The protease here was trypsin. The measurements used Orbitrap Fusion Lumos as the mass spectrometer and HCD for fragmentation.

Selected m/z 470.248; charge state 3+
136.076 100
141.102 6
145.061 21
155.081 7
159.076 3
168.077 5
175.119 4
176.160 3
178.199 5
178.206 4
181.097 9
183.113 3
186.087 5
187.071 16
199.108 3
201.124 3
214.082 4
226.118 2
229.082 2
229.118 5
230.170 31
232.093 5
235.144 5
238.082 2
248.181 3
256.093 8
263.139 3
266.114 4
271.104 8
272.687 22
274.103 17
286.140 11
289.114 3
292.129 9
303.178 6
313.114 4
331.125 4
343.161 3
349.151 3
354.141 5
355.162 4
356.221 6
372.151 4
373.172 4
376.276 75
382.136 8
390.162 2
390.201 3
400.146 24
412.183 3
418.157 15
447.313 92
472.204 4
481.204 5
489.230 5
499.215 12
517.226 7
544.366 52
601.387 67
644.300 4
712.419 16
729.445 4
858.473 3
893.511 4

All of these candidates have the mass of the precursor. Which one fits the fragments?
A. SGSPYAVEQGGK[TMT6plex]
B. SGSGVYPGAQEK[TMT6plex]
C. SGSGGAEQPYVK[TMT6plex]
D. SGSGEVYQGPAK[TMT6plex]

D

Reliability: confident
Annotation: Imm-Y = 136.08; b2 = 145.06; internal-GP = 155.08; internal-GE-CO = 159.08; internal-QG = 186.09; internal-GE = 187.07; internal-EV-CO = 201.12; b3-H2O = 214.08; internal-GPA = 226.12; internal-EV = 229.12; whole tag = 230.17; b3 = 232.09; internal-VY-CO = 235.14; internal-SGE-H2O = 256.09; internal-VY = 263.14; b4-H2O = 271.10; y3^2 = 272.69; internal-SGE = 274.10; internal-GEV = 286.14; b4 = 289.11; internal-YQ = 292.13; internal-GSGE = 331.13; internal-YQG = 349.15; internal-SGEV = 373.17; y1 = 376.28; a5 = 390.16; b5-H2O = 400.15; b5 = 418.16; y2 = 447.31; a6 = 489.23; b6-H2O = 499.22; b6 = 517.23; y3 = 544.37; y4 = 601.39; y5-NH3 = 712.42; y5 = 729.45